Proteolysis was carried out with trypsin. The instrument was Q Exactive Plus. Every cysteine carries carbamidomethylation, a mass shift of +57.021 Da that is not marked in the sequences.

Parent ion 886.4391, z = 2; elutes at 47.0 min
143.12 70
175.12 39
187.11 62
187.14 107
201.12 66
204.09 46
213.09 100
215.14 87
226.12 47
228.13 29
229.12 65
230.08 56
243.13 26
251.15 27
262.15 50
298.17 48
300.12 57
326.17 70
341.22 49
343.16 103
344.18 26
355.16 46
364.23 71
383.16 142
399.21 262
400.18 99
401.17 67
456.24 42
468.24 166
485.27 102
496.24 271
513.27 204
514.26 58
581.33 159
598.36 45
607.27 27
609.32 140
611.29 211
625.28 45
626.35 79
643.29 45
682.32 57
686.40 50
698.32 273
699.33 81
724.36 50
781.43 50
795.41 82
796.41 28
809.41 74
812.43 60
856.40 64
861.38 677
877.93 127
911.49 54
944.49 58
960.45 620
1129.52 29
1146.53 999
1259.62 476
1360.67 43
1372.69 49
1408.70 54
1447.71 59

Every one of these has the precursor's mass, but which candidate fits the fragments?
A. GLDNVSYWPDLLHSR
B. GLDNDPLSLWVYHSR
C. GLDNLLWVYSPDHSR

Answer: C (GLDNLLWVYSPDHSR). Series b and y, matched ions: 5 for A, 5 for B and 15 for C.

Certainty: almost certain, 99%
Peak assignments:
m/z 1146.53: y9
m/z 861.38: y7
m/z 960.45: y8
m/z 1259.62: y10
m/z 698.32: y6
m/z 496.24: b5-NH3
m/z 399.21: y3
m/z 611.29: y5
m/z 513.27: b5
m/z 383.16: b4-NH3
m/z 609.32: b6-NH3
m/z 877.93: parent-NH3 2+
m/z 343.16: internal-LDN
m/z 485.27: a5
m/z 213.09: internal-PD
m/z 400.18: b4
m/z 626.35: b6
m/z 143.12: a2
m/z 201.12: internal-LD-CO
m/z 229.12: internal-LD
m/z 812.43: b7
m/z 300.12: internal-SPD
m/z 230.08: internal-DN
m/z 911.49: b8
m/z 262.15: y2
m/z 341.22: internal-NLL
m/z 1372.69: y11
m/z 598.36: a6
m/z 456.24: internal-LDNL
m/z 175.12: y1
m/z 228.13: internal-NL
m/z 1129.52: y9-NH3